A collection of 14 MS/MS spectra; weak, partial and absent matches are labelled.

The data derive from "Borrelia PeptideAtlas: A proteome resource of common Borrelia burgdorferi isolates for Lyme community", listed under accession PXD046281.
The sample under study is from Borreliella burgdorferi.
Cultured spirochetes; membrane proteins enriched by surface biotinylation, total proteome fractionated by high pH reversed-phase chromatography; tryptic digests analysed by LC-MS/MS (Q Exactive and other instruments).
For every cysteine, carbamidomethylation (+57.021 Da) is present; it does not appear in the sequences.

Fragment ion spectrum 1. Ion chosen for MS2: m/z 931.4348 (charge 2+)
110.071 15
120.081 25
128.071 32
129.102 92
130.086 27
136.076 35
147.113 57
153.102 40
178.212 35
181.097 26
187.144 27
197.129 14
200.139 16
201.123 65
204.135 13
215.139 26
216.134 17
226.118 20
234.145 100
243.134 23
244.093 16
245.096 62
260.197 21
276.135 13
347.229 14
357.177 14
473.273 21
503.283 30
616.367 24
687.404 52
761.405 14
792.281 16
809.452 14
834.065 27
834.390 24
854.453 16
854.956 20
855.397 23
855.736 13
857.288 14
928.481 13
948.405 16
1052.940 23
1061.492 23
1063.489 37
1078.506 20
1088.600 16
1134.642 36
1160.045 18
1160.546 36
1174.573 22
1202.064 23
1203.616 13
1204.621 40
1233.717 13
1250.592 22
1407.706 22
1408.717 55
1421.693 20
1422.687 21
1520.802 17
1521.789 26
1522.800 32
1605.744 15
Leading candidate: none found

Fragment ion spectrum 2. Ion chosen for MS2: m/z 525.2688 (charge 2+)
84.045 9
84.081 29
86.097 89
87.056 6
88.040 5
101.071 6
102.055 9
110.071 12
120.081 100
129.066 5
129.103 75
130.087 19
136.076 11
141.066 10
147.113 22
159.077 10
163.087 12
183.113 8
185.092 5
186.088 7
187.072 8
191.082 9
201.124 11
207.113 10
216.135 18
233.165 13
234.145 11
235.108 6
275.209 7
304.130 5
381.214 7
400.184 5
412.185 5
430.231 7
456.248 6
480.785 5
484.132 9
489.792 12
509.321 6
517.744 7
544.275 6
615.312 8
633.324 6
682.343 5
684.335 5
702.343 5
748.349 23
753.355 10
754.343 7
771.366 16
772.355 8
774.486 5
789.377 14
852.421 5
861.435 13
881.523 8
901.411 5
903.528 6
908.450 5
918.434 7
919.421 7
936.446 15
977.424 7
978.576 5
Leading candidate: none found

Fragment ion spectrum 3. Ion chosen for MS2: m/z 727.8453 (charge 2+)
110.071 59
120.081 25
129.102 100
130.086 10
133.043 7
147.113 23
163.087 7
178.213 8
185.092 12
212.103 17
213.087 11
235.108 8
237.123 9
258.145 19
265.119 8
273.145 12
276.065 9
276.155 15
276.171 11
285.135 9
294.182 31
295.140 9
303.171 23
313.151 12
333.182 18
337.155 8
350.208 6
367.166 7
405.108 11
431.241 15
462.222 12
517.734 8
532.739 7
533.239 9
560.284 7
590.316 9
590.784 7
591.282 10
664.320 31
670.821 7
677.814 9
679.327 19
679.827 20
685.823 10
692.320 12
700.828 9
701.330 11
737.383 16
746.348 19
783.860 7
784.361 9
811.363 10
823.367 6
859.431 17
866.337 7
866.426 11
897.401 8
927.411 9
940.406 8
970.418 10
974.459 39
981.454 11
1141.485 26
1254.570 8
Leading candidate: no confident match

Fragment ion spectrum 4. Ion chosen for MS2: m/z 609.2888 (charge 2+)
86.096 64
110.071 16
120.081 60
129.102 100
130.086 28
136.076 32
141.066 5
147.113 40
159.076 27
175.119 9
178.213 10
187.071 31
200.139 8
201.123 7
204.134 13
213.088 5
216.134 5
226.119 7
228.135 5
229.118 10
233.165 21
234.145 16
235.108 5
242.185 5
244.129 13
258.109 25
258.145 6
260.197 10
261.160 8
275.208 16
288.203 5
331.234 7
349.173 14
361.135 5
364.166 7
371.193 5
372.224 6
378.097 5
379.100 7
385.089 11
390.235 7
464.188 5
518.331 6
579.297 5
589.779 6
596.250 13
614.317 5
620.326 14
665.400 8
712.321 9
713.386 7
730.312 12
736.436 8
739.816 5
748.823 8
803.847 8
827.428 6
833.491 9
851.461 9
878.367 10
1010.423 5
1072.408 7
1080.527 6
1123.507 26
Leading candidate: KDNEILNY[Phospho]K selected as M+1
How sure: 99%
Annotation: 129.10: y1-H2O+; 86.10: imm(L/I); 147.11: y1+; 136.08: imm(Y); 130.09: y1-NH3+; 244.13: b2+; 713.39: b6+; 226.12: b2-H2O+; 827.43: b7+; 235.11: b4-H2O++; 216.13: a2+

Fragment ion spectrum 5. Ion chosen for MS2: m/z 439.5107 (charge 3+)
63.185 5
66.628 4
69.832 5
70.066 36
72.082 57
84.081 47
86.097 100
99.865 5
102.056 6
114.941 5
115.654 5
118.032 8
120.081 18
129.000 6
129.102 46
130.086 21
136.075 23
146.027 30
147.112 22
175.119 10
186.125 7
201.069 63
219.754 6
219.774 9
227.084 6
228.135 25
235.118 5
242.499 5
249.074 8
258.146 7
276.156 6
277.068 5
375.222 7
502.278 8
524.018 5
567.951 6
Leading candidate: none found

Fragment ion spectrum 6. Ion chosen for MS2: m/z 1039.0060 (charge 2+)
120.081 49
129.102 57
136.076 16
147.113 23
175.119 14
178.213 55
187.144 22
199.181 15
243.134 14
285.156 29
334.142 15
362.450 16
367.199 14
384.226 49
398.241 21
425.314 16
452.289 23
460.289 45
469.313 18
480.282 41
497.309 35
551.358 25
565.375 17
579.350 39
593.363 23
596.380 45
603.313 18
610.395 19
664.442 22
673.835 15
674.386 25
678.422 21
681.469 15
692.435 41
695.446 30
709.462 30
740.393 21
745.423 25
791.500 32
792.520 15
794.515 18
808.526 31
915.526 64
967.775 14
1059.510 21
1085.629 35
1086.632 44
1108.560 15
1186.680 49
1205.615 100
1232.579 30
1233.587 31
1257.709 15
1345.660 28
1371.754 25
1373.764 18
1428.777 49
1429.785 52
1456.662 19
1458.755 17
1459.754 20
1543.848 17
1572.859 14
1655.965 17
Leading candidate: none found

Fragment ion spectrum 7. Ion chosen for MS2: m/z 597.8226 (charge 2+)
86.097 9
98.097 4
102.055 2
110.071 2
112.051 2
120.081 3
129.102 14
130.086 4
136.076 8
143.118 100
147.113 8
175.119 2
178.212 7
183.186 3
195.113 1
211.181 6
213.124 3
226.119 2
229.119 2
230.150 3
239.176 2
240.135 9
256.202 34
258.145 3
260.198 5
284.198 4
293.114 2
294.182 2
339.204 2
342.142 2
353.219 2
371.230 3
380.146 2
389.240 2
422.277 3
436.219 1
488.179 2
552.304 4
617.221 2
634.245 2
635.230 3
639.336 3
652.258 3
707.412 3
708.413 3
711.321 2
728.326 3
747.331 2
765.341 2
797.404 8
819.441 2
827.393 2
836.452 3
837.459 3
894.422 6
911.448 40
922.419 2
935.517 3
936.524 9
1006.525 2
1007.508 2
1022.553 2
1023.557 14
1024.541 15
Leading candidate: LGINIS[Phospho]SVALK
How sure: 55%
Next best: LGINISS[Phospho]VALK, 40%
Annotation (first sequence): 143.12: a2+; 911.45: y8+; 256.20: a3+; 1024.54: y9+; 129.10: y1-H2O+; 240.14: internal SVA-H2O; 86.10: imm(L/I); 147.11: y1+; 797.40: y7+; 894.42: y8-NH3+; 260.20: y2+; 130.09: y1-NH3+; 284.20: b3+; 837.46: b9-H3PO4+; 371.23: internal SVAL; 258.15: internal SVA; 1007.51: y9-NH3+; 747.33: b7-H2O+; 1006.53: y9-H2O+; 765.34: b7+

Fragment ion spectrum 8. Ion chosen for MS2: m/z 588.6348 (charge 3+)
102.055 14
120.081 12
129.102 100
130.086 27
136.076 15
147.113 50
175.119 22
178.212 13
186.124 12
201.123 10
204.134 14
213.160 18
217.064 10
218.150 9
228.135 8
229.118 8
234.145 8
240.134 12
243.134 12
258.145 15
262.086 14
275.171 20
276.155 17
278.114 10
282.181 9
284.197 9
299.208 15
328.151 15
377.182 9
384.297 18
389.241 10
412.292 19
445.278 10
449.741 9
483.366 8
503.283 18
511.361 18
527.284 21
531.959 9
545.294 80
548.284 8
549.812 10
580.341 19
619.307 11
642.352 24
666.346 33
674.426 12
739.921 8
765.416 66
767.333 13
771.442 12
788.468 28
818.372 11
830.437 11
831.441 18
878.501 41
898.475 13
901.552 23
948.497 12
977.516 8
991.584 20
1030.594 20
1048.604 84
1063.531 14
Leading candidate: no confident match

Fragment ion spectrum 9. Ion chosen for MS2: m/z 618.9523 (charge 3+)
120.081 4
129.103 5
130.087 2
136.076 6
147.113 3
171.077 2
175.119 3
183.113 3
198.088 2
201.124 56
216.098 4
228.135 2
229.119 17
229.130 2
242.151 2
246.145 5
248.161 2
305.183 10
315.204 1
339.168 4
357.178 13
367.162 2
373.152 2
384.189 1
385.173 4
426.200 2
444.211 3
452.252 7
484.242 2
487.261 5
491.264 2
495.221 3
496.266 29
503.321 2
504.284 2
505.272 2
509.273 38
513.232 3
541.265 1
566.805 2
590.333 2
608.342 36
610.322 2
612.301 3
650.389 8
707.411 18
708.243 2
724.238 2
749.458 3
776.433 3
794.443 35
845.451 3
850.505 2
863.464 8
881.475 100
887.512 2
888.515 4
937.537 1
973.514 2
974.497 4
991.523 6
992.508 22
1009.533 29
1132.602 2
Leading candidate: IDT[Phospho]KDLQS[Phospho]SVVGFGTK
How sure: 85%
Next best: IDT[Phospho]KDLQSS[Phospho]VVGFGTK, 15%
Annotation (first sequence): 201.12: a2+; 509.27: y5+; 608.34: y6+; 794.44: y8+; 496.27: y10-H3PO4++; 707.41: y7+; 229.12: b2+; 357.18: internal DLQ; 305.18: y3+; 863.46: y9-H3PO4+; 452.25: y4+; 991.52: y10-H3PO4+; 129.10: y1-H2O+; 120.08: imm(F); 147.11: y1+; 776.43: y8-H2O+; 248.16: y2+; 242.15: internal LQ; 610.32: y12-H3PO4++; 590.33: y6-H2O+; 130.09: y1-NH3+; 491.26: y5-H2O+

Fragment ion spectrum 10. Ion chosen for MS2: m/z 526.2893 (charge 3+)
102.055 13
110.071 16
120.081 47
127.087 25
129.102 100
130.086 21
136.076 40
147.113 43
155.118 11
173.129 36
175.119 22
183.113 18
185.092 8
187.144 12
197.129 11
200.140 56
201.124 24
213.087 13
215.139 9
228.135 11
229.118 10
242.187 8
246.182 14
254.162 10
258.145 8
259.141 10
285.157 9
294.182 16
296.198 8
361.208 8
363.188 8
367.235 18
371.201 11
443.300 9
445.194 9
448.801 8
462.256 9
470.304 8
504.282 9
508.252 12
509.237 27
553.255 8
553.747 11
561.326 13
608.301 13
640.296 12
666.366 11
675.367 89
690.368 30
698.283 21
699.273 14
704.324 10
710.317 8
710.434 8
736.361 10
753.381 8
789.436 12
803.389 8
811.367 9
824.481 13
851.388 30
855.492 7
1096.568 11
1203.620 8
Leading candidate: no reliable match

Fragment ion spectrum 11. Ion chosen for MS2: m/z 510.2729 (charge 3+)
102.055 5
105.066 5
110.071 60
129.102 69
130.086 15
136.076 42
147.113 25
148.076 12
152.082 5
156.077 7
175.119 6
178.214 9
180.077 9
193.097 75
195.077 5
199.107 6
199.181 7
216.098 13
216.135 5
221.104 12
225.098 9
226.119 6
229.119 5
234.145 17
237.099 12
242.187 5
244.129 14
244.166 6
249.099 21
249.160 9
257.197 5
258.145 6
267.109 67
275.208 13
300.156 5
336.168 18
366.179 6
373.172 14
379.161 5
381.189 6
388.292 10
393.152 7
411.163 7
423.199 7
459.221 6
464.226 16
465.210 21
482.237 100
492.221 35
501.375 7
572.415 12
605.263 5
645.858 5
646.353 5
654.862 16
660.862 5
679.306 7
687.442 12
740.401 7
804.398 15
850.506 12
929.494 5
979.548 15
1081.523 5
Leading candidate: no reliable match

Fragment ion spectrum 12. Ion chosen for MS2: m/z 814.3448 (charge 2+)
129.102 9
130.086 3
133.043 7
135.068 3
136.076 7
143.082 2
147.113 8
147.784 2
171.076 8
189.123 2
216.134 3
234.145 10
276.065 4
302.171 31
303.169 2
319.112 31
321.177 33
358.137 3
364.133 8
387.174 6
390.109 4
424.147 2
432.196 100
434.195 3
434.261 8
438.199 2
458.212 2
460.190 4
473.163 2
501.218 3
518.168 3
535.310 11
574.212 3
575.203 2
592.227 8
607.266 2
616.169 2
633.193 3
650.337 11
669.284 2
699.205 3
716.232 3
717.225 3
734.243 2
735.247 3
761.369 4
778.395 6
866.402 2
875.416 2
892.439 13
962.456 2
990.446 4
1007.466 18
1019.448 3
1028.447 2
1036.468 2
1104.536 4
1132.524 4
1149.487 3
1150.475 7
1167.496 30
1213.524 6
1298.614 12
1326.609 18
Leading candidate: unassigned

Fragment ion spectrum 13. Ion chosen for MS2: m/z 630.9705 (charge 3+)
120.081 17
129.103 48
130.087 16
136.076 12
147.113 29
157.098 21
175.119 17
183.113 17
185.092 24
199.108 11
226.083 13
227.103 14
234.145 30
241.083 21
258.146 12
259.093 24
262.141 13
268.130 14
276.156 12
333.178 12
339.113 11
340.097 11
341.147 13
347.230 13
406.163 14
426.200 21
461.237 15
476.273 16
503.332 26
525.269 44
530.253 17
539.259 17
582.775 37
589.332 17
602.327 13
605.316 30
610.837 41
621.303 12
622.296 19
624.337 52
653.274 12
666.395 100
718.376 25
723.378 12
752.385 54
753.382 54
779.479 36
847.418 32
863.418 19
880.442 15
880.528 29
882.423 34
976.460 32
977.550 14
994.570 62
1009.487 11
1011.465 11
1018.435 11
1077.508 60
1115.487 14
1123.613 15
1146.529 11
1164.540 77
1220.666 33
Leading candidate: QM[Oxidation]VT[Phospho]NPENTIYSIKR selected as M+1
How sure: 90%
Next best: QM[Oxidation]VT[Phospho]N[Deamidated]PENTIYSIKR, 5%
Annotation (first sequence): 666.40: y5+; 994.57: y8+; 610.84: y10++; 779.48: y6+; 1220.67: y10+; 880.53: y7+; 503.33: y4+; 175.12: y1+; 1123.61: y9+; 977.55: y8-NH3+; 341.15: internal NPE; 602.33: y10-NH3++; 136.08: imm(Y)

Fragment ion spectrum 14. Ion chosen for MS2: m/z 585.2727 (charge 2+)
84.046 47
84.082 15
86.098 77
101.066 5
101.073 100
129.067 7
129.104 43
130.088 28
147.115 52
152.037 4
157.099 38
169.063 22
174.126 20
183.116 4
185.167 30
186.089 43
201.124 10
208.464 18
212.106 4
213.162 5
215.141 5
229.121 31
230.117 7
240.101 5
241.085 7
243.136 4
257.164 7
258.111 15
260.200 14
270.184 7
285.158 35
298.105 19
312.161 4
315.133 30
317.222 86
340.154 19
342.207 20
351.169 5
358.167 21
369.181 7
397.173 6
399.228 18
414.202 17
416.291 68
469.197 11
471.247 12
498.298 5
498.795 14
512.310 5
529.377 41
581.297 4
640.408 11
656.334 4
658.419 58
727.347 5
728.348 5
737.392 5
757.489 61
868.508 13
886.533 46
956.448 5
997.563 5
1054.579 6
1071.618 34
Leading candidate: [Acetyl]-VSEIDS[Phospho]VGLK selected as M+1
How sure: 98%
Annotation: 317.22: y3+; 86.10: imm(L/I); 416.29: y4+; 147.12: y1+; 84.05: imm(E-H2O); 129.10: y1-H2O+; 229.12: b2+; 130.09: y1-NH3+; 358.17: b3+; 340.15: b3-H2O+; 84.08: imm(K-NH3); 260.20: y2+; 471.25: b4+; 201.12: a2+; 270.18: internal VGL